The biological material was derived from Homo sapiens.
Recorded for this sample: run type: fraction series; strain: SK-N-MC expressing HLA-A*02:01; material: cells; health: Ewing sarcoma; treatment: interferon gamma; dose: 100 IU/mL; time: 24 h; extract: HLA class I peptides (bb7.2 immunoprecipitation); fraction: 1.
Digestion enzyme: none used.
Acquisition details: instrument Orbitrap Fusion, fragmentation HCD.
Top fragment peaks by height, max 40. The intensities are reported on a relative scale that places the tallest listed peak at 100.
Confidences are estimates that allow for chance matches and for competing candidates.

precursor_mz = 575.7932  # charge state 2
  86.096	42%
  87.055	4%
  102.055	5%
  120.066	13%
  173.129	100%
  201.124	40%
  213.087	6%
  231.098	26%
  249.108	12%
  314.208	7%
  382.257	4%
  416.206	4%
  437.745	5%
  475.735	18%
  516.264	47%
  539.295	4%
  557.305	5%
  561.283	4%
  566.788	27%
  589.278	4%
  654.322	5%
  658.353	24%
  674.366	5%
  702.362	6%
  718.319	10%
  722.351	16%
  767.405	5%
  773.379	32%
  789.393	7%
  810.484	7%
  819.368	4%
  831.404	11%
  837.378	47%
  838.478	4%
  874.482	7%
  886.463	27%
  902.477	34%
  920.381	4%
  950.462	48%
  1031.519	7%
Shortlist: {"SLIDM[Oxidation]RGIET": 0.99}
Mods: oxidation on M5
Chemical formula: C47H83N13O18S
Calculated mass: 1149.5700 Da
Cleavages seen: 6 of 9
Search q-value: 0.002
Organism: Homo sapiens
Order not fixed by the main ion series: S1-L2, M5-G7
Peak labels: immonium L/I (86.096), y1-18 (102.055), y1 (120.066), a2 (173.129), b2 (201.124), y2-18 (231.098), y2 (249.108), b3 (314.208), y8^2+ (475.735), b9^2+ (516.264), y5-18 (557.305), precursor-18^2+ (566.788), y6-64 (658.353), y6 (722.351), y7-64 (773.379), b7 (789.393), y7-18 (819.368), y7 (837.378), b8-64 (838.478), a8 (874.482), y8-64 (886.463), b8 (902.477), y8 (950.462), b9 (1031.519)